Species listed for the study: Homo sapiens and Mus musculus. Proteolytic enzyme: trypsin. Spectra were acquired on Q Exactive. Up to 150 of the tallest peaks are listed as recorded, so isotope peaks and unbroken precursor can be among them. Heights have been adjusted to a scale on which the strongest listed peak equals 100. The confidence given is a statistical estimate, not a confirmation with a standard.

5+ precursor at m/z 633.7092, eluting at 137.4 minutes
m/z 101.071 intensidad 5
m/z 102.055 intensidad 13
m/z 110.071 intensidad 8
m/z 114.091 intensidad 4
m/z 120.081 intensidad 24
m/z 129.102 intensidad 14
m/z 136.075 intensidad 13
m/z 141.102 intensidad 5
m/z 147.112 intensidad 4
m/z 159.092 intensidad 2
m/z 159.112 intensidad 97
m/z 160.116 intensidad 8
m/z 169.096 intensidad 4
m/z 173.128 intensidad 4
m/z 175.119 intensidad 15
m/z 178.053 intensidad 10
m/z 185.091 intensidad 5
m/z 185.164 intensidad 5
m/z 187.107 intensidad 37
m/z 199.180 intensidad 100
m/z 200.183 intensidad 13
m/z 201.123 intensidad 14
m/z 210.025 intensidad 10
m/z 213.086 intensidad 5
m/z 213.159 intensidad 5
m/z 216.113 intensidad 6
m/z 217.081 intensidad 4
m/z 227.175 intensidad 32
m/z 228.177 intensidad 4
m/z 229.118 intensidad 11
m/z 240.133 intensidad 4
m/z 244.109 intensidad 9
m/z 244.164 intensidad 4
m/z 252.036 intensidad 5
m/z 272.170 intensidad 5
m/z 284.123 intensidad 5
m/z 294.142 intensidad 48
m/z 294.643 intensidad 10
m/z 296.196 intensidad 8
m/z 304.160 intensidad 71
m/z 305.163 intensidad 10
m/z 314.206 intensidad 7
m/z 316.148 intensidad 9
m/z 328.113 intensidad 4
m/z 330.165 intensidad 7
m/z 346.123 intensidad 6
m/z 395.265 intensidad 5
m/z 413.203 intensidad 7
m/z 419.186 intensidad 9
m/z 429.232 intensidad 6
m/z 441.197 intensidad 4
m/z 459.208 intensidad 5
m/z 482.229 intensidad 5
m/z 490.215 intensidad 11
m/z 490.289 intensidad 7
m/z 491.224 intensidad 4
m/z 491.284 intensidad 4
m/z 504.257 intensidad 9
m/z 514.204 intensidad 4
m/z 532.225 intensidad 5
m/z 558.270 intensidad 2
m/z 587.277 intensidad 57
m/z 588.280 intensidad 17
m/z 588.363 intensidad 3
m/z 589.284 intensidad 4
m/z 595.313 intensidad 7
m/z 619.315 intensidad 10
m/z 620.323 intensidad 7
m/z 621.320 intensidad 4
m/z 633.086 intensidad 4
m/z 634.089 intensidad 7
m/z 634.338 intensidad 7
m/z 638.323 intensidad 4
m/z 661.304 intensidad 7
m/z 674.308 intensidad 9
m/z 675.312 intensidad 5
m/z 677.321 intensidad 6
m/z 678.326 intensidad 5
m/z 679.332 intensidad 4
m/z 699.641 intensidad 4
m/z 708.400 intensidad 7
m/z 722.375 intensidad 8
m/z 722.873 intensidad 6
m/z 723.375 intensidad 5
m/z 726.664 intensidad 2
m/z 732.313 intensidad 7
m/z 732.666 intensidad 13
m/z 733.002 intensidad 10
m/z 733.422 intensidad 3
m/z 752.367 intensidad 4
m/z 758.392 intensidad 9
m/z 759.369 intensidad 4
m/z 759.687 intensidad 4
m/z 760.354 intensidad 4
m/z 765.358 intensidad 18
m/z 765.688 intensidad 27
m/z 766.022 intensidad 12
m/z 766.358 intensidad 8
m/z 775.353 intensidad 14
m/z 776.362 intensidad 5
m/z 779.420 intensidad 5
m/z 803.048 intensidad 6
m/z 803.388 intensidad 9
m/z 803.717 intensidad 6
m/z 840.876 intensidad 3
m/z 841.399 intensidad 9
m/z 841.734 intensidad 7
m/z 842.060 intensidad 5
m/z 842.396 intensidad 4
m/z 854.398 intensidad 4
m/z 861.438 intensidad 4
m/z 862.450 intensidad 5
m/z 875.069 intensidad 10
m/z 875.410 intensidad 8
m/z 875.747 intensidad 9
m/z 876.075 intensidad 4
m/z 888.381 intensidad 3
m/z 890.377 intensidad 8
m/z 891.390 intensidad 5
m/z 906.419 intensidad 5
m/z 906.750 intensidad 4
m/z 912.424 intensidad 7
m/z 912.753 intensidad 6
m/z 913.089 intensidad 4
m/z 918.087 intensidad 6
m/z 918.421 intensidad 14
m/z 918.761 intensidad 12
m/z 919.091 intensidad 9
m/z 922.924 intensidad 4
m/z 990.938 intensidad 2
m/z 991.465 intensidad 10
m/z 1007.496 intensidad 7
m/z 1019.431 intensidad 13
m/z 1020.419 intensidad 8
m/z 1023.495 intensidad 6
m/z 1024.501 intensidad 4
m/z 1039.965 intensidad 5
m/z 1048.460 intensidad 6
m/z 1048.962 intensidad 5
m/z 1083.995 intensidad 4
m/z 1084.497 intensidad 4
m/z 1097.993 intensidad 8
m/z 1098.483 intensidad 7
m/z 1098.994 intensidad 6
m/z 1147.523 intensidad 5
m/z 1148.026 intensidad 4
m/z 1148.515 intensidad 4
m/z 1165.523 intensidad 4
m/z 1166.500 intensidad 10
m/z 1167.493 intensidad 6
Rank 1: LISVETDIVVDHYKEEKFEDTSPADER
Chance of being right: 99%
PTMs: none; Formula: C138H214N34O51; Theoretical neutral mass: 3163.5197 Da; Bond coverage: 20 of 26; Protein match: Heat shock protein 75 kDa, mitochondrial (Trap1, Q9CQN1); Position in protein: 549-575
Matched peaks:
* 199.180 = a2
* 159.112 = internal SV-CO
* 304.160 = y2
* 587.277 = y5
* 294.142 = y5^2
* 187.107 = internal SV
* 227.175 = b2
* 765.688 = y19^3 M+1
* 120.081 = immonium F
* 765.358 = y19^3
* 588.280 = y5 M+1
* 175.119 = y1
* 201.123 = internal IS
* 775.353 = y7
* 918.421 = y23^3 M+1
* 102.055 = immonium E
* 200.183 = a2 M+1
* 1019.431 = y9
* 136.075 = immonium Y
* 918.761 = y23^3 M+2
* 766.022 = y19^3 M+2
* 229.118 = internal VE
* 875.069 = y22^3
* 294.643 = y5^2 M+1
* 1166.500 = y10
* 305.163 = y2 M+1
* 674.308 = y6
* 803.388 = y20^3 M+1
* 875.747 = y22^3 M+2
* 316.148 = internal SVE
* 419.186 = y3
* 758.392 = b7
* 841.399 = y21^3
* 919.091 = y23^3 M+3
* 160.116 = internal SV-CO M+1
* 875.410 = y22^3 M+1
* 1097.993 = y18^2
* 296.196 = b3-H2O
* 890.377 = y8
* 766.358 = y19^3 M+3
* 110.071 = immonium H
* 330.165 = internal VET
* 841.734 = y21^3 M+1
* 314.206 = b3
* 803.048 = y20^3
* 918.087 = y23^3
* 429.232 = internal ISVE
* 346.123 = internal ETD
* 1048.460 = y17^2
* 803.717 = y20^3 M+2
* 776.362 = y7 M+1
* 185.164 = internal IV-CO
* 395.265 = b4-H2O
* 1147.523 = y19^2
* 284.123 = internal PAD
* 185.091 = internal SP
* 1048.962 = y17^2 M+1
* 459.208 = internal ETDI
* 213.159 = internal IV
* 842.060 = y21^3 M+2
* 675.312 = y6 M+1
* 862.450 = b15-H2O^2
* 141.102 = internal PA-CO
* 228.177 = b2 M+1
* 328.113 = internal ETD-H2O
* 217.081 = internal TD
* 1148.026 = y19^2 M+1
* 876.075 = y22^3 M+3
* 173.128 = internal IS-CO
* 589.284 = y5 M+2
* 169.096 = internal PA
* 842.396 = y21^3 M+3
* 840.876 = y14^2
* 990.938 = y16^2